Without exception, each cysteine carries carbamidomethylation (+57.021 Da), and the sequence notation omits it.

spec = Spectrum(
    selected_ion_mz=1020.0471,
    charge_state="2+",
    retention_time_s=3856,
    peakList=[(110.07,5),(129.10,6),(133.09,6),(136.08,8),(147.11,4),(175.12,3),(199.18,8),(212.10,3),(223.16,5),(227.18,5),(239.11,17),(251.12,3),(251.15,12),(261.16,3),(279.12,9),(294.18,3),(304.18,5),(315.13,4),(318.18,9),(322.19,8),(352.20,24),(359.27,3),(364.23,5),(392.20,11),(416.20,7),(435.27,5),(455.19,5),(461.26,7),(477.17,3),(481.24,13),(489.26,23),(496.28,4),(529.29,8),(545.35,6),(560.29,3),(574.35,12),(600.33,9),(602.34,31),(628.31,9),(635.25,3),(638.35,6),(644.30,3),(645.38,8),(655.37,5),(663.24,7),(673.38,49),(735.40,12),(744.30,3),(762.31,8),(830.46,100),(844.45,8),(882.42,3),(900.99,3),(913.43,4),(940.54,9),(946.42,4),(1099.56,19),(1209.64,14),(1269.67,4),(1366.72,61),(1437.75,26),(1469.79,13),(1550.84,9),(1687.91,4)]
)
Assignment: THIHLAPGLPGDPGIISGMR - 0.90
Formula: C90H147N27O25S
Calculated mass: 2038.0782 Da
Mass error: +0.7 ppm
Matched intensity: 70%
Bond coverage: 9 of 19
Protein match: tRNA 2'-phosphotransferase 1 (TRPT1, Q86TN4)
Protein positions: 151-170
Observed mass: 2038.080 Da
Residues the ladder does not order: T1-H2, G8-L9, P10-D12, P13-M19
Fragment assignments: 110.07 imm(H); 175.12 y1; 199.18 internal II-CO; 223.16 internal HI-CO; 227.18 internal II; 239.11 b2; 251.15 internal HI; 322.19 internal HLA; 352.20 b3; 364.23 internal IHL; 435.27 internal IHLA; 461.26 a4; 489.26 b4; 574.35 a5; 602.34 b5; 645.38 a6; 655.37 b6-H2O; 673.38 b6; 830.46 y8; 844.45 y17²⁺; 900.99 y18²⁺; 940.54 b9; 1099.56 y11; 1209.64 b12; 1269.67 y13; 1366.72 y14; 1437.75 y15; 1550.84 y16; 1687.91 y17

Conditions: Origin (species): Homo sapiens. The sample: material: kidney tissue; method: LC-MS/MS, Q Exactive HF. The peptides come from proteins digested with trypsin. Ions fragmented via HCD.